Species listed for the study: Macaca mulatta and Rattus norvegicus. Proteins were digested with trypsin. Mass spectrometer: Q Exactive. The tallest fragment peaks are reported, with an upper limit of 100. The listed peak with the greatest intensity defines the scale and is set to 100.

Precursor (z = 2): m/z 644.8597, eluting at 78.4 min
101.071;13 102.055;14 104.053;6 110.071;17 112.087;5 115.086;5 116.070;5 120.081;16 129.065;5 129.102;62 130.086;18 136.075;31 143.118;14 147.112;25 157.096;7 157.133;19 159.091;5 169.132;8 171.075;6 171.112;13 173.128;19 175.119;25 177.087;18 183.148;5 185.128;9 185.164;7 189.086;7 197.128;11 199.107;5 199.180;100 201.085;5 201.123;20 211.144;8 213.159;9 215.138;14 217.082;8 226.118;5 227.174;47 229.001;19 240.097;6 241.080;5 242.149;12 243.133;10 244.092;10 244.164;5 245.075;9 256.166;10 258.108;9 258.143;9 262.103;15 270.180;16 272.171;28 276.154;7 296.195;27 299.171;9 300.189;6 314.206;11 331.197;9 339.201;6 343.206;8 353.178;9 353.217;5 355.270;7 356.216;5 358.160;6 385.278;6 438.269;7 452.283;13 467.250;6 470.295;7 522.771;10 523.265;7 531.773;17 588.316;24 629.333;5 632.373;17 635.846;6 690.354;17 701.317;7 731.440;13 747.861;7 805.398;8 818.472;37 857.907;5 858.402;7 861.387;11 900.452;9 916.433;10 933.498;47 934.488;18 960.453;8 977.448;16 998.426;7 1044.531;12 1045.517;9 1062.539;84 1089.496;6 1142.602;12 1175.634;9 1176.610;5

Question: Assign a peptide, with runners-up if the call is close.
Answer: LLEDSVSRLEK
Estimated probability: 99%

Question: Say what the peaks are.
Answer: a2+ (199.180), y9+ (1062.539), y1-H2O+ (129.102), b2+ (227.174), y8+ (933.498), y7+ (818.472), y1+ (147.112), y10++ (588.316), y1-NH3+ (130.086), y5+ (632.373), y9++ (531.773), imm(E) (102.055), y6+ (731.440), y9-H2O+ (1044.531), b10+ (1142.602), y9-H2O++ (522.771), y2-H2O+ (258.143), y9-NH3+ (1045.517), internal VSR (343.206), y2+ (276.154), y9-NH3++ (523.265), internal LED (358.160), y8++ (467.250), prec-H2O++ (635.846), imm(R-NH3) (112.087), b3+ (356.216)

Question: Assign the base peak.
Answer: Assignment for m/z 199.180: a2+, i.e. the first 2 residues (LL), charge 1+, minus CO.